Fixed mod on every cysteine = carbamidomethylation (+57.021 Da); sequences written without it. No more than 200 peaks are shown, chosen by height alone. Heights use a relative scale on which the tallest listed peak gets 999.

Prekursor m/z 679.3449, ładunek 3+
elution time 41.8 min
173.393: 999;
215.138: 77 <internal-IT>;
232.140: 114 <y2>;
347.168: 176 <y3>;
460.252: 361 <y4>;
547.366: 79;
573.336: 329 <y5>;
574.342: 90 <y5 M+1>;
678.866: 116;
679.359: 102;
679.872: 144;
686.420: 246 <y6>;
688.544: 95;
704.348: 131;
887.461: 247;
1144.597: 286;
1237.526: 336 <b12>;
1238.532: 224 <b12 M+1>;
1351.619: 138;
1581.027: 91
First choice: YGGTEITVDGEDLLILN(deam)GR, fairly confident, 90%
Molecular formula: C88H142N22O33
Theoretical neutral mass: 2035.0110 Da
Mass error: +0.9 ppm
Share of listed intensity explained: 45%
Bond coverage: 6 of 18
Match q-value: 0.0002
From protein: Co-chaperonin GroES (groS1, A0A0D8FX15)
Neutral mass: 2035.013 Da

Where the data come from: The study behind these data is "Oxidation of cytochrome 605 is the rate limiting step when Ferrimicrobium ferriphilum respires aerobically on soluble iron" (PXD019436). The sample derives from Ferrimicrobium acidiphilum DSM 19497. The sample: run type: fraction series; strain: DSM 19497; material: cells; fraction: basic reverse phase fraction 07. Digested with trypsin. Instrument: Orbitrap Fusion, HCD.